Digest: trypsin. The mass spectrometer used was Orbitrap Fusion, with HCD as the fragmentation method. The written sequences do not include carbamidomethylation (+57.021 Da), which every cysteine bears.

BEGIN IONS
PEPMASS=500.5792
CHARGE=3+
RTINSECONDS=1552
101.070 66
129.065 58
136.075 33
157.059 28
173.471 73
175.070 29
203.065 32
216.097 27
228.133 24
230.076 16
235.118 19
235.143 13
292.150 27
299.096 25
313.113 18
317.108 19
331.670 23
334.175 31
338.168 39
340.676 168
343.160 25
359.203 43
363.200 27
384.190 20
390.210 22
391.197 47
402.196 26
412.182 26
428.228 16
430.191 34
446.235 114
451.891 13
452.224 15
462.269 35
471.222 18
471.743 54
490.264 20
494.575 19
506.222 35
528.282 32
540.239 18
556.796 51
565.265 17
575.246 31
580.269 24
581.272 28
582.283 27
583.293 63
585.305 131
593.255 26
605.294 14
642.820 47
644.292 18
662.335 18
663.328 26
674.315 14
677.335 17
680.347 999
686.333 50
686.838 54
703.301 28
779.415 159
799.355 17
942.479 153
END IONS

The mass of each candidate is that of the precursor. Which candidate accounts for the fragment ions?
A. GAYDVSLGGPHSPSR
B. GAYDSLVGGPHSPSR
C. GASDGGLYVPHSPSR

Answer: C (GASDGGLYVPHSPSR). How many b and y ions match? 10 for A, 8 for B and 17 for C.

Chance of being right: 0.99
Fragment assignments:
101.070	a2
129.065	b2
136.075	imm(Y)
175.070	int(SD-CO)
203.065	int(SD)
216.097	b3
228.133	int(GGL)
230.076	int(DGG)
235.118	int(PH)
292.150	y5^2+
313.113	b4-H2O
317.108	int(SDGG)
331.670	y6-H2O^2+
334.175	int(GLY)
340.676	y6^2+
343.160	int(DGGL)
359.203	y3
390.210	y7^2+
391.197	int(GGLY)
428.228	y4-H2O
446.235	y4
471.743	y8^2+
494.575	p-H2O^3+
528.282	y9^2+
540.239	b7-H2O
556.796	y10^2+
583.293	y5
585.305	y11^2+
642.820	y12^2+
662.335	y6-H2O
677.335	y13-H2O^2+
680.347	y6
686.333	y13^2+
686.838	y13^2+ isotope
703.301	b8-H2O
779.415	y7
942.479	y8